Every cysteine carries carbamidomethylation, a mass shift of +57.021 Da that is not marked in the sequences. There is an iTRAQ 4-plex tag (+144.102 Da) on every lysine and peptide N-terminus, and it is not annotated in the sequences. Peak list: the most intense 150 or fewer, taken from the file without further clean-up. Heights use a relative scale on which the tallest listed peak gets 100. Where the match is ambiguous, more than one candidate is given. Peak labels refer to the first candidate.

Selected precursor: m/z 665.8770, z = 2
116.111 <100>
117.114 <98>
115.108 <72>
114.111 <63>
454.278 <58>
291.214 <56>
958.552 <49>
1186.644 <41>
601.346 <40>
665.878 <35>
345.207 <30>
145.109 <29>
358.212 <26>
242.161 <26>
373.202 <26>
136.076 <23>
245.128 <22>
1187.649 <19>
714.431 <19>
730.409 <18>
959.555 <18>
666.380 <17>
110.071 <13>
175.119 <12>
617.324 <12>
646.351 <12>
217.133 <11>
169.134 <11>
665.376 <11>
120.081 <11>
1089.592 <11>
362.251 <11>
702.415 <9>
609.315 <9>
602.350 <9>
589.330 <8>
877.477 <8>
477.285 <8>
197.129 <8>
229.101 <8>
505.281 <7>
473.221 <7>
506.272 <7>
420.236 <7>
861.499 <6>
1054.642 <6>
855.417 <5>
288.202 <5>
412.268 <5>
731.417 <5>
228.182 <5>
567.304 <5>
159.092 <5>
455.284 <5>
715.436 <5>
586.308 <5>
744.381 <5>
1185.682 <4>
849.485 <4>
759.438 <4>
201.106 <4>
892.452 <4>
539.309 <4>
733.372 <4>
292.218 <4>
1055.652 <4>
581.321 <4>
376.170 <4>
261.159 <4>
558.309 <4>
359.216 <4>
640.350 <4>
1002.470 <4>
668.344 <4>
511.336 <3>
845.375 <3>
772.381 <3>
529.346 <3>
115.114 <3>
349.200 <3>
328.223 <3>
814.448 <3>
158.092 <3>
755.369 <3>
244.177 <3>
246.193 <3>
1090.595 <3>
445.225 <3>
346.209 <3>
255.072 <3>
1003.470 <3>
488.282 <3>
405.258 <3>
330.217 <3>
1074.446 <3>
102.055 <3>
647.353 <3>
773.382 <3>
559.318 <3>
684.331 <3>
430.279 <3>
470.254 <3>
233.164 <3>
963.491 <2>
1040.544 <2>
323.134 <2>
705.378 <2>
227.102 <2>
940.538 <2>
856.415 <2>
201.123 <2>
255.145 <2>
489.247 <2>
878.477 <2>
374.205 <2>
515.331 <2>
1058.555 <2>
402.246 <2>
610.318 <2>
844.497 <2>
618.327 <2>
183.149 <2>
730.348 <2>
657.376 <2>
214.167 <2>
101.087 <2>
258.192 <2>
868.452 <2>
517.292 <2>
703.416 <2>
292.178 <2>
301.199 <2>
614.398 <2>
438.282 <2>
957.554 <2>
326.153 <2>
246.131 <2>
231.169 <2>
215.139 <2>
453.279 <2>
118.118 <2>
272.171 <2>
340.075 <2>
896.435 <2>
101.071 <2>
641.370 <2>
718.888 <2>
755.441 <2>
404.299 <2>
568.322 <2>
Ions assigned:
reporter ion 114.111
reporter ion 115.108
reporter ion 115.114
reporter ion 116.111
reporter ion 117.114
reporter ion isotope 118.118
imm(F) 120.081
imm(Y) 136.076
intact tag 145.109
int(MP-CO) 201.106
a1+ 214.167
int(PF-CO) 217.133
int(MP) 229.101
int(FL-CO) 233.164
b1+ 242.161
int(PF) 245.128
int(PF) isotope 246.131
int(FL) 261.159
y1+ 291.214
y1+ isotope 292.218
a2+ 345.207
a2+ isotope 346.209
int(PFL) 358.212
int(PFL) isotope 359.216
b2+ 373.202
b2+ isotope 374.205
int(MPF) 376.170
y2+ 454.278
y2+ isotope 455.284
b3+ 470.254
int(PFLF) 505.281
a4+ 589.330
y3+ 601.346
y3+ isotope 602.350
b4+ 617.324
b4+ isotope 618.327
precursor++ 665.878
precursor++ isotope 666.380
int(PFLFY) 668.344
a5+ 702.415
a5+ isotope 703.416
y4+ 714.431
y4+ isotope 715.436
b5+ 730.409
b5+ isotope 731.417
a6+ 849.485
y5+ 861.499
b6+ 877.477
b6+ isotope 878.477
y6+ 958.552
y6+ isotope 959.555
b7+ 1040.544
y7+ 1089.592
y7+ isotope 1090.595
Candidate peptides:
* PMPFLFYK [firm, 99%]
Modifications: only the fixed ones
Elemental formula: C62[13C]6H99N11[15N]2O12S
Calculated mass: 1329.7399 Da
Bond coverage: 7 of 7
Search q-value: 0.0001
Protein: Lymphocyte antigen 6K (Ly6k, Q9CWP4)
Protein positions: 93-100
Taxon: Mus musculus
Measured neutral mass: 1329.739 Da
Stretches of unproven order: none

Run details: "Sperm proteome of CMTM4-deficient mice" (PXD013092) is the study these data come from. The origin of the sample is Mus musculus. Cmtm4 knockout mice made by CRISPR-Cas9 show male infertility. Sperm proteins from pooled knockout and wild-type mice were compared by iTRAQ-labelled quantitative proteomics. Sample details: material: sperm; itraq mix: Cmtm4 knockout and wild type. Digested with trypsin. Run on Q Exactive.